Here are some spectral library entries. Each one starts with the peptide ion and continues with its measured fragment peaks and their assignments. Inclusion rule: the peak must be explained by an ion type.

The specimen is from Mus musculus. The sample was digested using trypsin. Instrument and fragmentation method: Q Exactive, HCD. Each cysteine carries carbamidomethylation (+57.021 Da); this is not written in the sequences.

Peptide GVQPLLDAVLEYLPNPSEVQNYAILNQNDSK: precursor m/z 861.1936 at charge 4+
x=243.107 y=18 "int. QN",
x=243.131 y=14 "int. LE",
x=285.154 y=33 "b3",
x=286.137 y=9 "int. DAV",
x=314.133 y=30 "int. PSE",
x=324.225 y=14 "int. PLL",
x=349.173 y=9 "y3",
x=399.224 y=12 "int. LDAV",
x=413.202 y=26 "int. PSEV",
x=439.253 y=43 "int. PLLD",
x=463.213 y=22 "y4",
x=510.290 y=25 "int. PLLDA",
x=525.229 y=27 "int. PNPSE",
x=541.259 y=18 "int. PSEVQ",
x=574.251 y=12 "y5-NH3",
x=591.269 y=31 "y5",
x=609.357 y=31 "int. PLLDAV",
x=624.293 y=23 "int. PNPSEV",
x=655.302 y=19 "int. PSEVQN",
x=688.289 y=20 "y6-NH3",
x=705.313 y=82 "y6",
x=794.442 y=16 "b8",
x=801.358 y=13 "y7-NH3",
x=818.397 y=100 "y7",
x=893.497 y=14 "b9",
x=910.443 y=15 "y16²⁺",
x=914.462 y=12 "y8-NH3",
x=931.484 y=58 "y8",
x=1002.511 y=68 "y9",
x=1135.623 y=16 "b11",
x=1165.587 y=21 "y10",
x=1279.623 y=18 "y11",
x=1280.620 y=22 "y11 13C",
x=1390.660 y=21 "y12-NH3",
x=1506.731 y=14 "y13"
Probability: 99%

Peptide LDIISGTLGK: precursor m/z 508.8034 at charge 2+
x=74.060 y=6 "immonium T",
x=84.081 y=12 "immonium K-NH3",
x=86.097 y=100 "immonium L/I",
x=88.040 y=3 "immonium D",
x=129.102 y=11 "y1-H2O",
x=130.086 y=7 "y1-NH3",
x=143.117 y=2 "int. LG-CO",
x=147.113 y=10 "y1",
x=171.112 y=2 "int. LG",
x=187.144 y=3 "int. TL-CO",
x=201.123 y=9 "a2",
x=204.133 y=4 "y2",
x=215.138 y=3 "int. TL",
x=229.117 y=8 "b2",
x=246.108 y=2 "int. SGT",
x=317.217 y=4 "y3",
x=562.318 y=8 "y6",
x=675.401 y=4 "y7",
x=788.482 y=3 "y8"
Probability: 99%